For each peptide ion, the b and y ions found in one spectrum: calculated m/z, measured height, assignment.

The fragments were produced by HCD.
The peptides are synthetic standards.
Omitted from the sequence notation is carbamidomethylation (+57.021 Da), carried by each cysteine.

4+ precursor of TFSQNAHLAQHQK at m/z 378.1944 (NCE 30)
MZ 147.113; i 34; label y1 | MZ 206.619; i 4; label y3++ | MZ 249.123; i 31; label b2 | MZ 275.171; i 38; label y2 |
MZ 306.167; i 3; label y5++ | MZ 311.507; i 3; label y8+++ | MZ 362.709; i 15; label y6++ | MZ 412.230; i 59; label y3 |
MZ 421.218; i 5; label y11+++ | MZ 431.238; i 83; label y7++ | MZ 466.757; i 26; label y8++ | MZ 523.778; i 67; label y9++ |
MZ 540.289; i 22; label y4 | MZ 587.807; i 14; label y10++ | MZ 611.326; i 100; label y5 | MZ 618.299; i 14; label b11++ |
MZ 631.323; i 60; label y11++ | MZ 724.410; i 80; label y6 | MZ 861.469; i 26; label y7 | MZ 932.506; i 4; label y8 |
MZ 1046.549; i 4; label y9

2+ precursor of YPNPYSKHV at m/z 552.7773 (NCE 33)
MZ 118.086; i 9; label y1 | MZ 255.145; i 65; label y2 | MZ 261.123; i 40; label b2 | MZ 365.698; i 41; label y6++ |
MZ 375.166; i 27; label b3 | MZ 422.719; i 16; label y7++ | MZ 470.272; i 12; label y4 | MZ 471.246; i 42; label y8++ |
MZ 730.388; i 100; label y6 | MZ 844.431; i 30; label y7 | MZ 850.409; i 17; label b7

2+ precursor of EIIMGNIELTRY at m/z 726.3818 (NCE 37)
MZ 182.081; i 2; label y1 | MZ 243.134; i 100; label b2 | MZ 356.218; i 17; label b3 | MZ 439.230; i 15; label y3 |
MZ 483.256; i 2; label y8++ | MZ 552.314; i 28; label y4 | MZ 658.323; i 3; label b6 | MZ 681.357; i 31; label y5 |
MZ 794.441; i 15; label y6 | MZ 908.484; i 13; label y7 | MZ 965.505; i 78; label y8 | MZ 1096.546; i 63; label y9 |
MZ 1209.630; i 28; label y10

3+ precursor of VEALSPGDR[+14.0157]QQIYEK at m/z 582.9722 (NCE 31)
MZ 147.113; i 8; label y1 | MZ 229.118; i 41; label b2 | MZ 276.155; i 7; label y2 | MZ 300.155; i 17; label b3 |
MZ 439.219; i 12; label y3 | MZ 489.772; i 3; label y7++ | MZ 552.303; i 2; label y4 | MZ 575.796; i 2; label y9++ |
MZ 624.323; i 47; label y10++ | MZ 667.839; i 48; label y11++ | MZ 724.381; i 27; label y12++ | MZ 759.899; i 100; label y13++ |
MZ 824.420; i 32; label y14++ | MZ 978.537; i 3; label y7 | MZ 1247.638; i 6; label y10 | MZ 1334.670; i 2; label y11

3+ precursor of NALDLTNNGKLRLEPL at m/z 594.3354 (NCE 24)
MZ 132.102; i 3; label y1 | MZ 186.087; i 40; label b2 | MZ 229.155; i 20; label y2 | MZ 299.171; i 22; label b3 |
MZ 414.198; i 5; label b4 | MZ 577.338; i 6; label y10++ | MZ 627.382; i 2; label y5 | MZ 627.862; i 24; label y11++ |
MZ 684.404; i 28; label y12++ | MZ 740.466; i 2; label y6 | MZ 741.917; i 100; label y13++ | MZ 776.926; i 4; label b14++ |
MZ 798.459; i 97; label y14++ | MZ 833.978; i 8; label y15++

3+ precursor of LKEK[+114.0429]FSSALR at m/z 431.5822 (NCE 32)
MZ 175.119; i 20; label y1 | MZ 242.186; i 12; label b2 | MZ 267.156; i 2; label y5++ | MZ 288.203; i 16; label y2 |
MZ 307.187; i 3; label b4++ | MZ 359.240; i 27; label y3 | MZ 371.229; i 7; label b3 | MZ 446.272; i 69; label y4 |
MZ 461.759; i 2; label y7++ | MZ 533.304; i 100; label y5 | MZ 590.328; i 23; label y9++ | MZ 613.367; i 11; label b4 |
MZ 680.373; i 46; label y6 | MZ 760.435; i 2; label b5 | MZ 922.510; i 4; label y7 | MZ 1051.553; i 4; label y8